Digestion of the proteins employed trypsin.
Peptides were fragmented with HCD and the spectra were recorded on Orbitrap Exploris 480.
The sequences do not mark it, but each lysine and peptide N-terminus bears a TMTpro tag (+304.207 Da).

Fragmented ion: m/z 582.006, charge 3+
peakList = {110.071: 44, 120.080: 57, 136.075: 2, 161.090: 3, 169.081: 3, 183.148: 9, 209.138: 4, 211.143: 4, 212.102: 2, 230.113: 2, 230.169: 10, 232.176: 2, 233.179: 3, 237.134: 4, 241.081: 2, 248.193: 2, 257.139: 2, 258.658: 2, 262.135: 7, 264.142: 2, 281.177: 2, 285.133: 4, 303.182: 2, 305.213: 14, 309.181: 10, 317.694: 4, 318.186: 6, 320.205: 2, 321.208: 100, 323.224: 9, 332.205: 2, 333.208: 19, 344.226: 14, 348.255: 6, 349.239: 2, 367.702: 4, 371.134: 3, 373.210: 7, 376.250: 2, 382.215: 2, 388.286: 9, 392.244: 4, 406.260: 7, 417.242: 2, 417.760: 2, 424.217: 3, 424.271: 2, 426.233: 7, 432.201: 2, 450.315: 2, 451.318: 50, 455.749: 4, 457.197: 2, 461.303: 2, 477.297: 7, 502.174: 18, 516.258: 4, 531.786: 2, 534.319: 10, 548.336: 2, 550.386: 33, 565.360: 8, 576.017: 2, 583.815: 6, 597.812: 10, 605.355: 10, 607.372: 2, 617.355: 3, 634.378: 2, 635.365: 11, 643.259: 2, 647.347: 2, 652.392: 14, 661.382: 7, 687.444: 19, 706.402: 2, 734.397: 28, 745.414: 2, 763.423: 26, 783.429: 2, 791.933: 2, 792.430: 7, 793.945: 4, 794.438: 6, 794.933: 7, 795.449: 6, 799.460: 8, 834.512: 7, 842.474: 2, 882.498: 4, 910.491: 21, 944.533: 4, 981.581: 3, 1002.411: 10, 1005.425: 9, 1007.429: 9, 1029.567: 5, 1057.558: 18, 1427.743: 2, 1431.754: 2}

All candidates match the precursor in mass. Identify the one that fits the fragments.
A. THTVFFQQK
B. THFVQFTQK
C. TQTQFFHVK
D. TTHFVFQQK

Candidate C, TQTQFFHVK.

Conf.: 99%
Peak annotations:
| m/z | ion |
|---|---|
| 451.318 | y1 |
| 550.386 | y2 |
| 687.444 | y3 |
| 344.226 | y3++ |
| 834.512 | y4 |
| 417.760 | y4++ |
| 981.581 | y5 |
| 406.260 | b1 |
| 534.319 | b2 |
| 635.365 | b3 |
| 763.423 | b4 |
| 910.491 | b5 |
| 1057.558 | b6 |
| 597.812 | b7++ |
| 647.347 | b8++ |
| 617.355 | b3-H2O |
| 745.414 | b4-H2O |
| 607.372 | a3 |
| 882.498 | a5 |
| 1029.567 | a6 |
| 209.138 | int HV-CO |
| 212.102 | int QT-H2O |
| 230.113 | int QT |
| 237.134 | int HV |
| 257.139 | int FH-CO |
| 285.133 | int FH |
| 432.201 | int FFH |
| 110.071 | immonium H |
| 120.080 | immonium F |
| 305.213 | tag ion |